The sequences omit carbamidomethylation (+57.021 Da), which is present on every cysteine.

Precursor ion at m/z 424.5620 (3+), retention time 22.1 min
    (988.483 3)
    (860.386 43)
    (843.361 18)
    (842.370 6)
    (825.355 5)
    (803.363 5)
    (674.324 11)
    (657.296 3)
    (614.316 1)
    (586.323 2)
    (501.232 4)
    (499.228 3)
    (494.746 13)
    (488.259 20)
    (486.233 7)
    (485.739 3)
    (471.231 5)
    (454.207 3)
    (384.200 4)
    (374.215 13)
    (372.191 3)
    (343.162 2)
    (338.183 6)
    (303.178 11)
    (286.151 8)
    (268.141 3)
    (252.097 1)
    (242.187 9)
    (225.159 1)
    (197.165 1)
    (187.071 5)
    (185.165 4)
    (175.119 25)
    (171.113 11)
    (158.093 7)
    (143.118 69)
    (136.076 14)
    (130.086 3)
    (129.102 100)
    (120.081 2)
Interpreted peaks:
175.119,y1
303.178,y2
374.215,y3
488.259,y4
674.324,y6
803.363,y7
860.386,y8
988.483,y9
494.746,y9²⁺
171.113,b2
158.093,y1-NH3
286.151,y2-NH3
471.231,y4-NH3
657.296,y6-NH3
842.370,y8-H2O
843.361,y8-NH3
485.739,y9-H2O²⁺
486.233,y9-NH3²⁺
384.200,b8-NH3²⁺
143.118,a2
187.071,internal GE
242.187,internal LK
372.191,internal KGEG
ID: AVLKGEGENAQR (near certain)
Theoretical neutral mass: 1270.6630 Da; Mass error: +0.9 ppm; Share of listed intensity explained: 66%; Bonds covered: 9 of 11; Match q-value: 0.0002; Protein's organism: Treponema denticola; Order not shown by the fragments: A1-V2, G7-E8

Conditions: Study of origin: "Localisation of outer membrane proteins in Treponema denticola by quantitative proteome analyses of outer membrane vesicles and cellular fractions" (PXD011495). The sample is from Treponema denticola ATCC 35405. Enzyme used for proteolysis: trypsin. Data acquired on Q Exactive.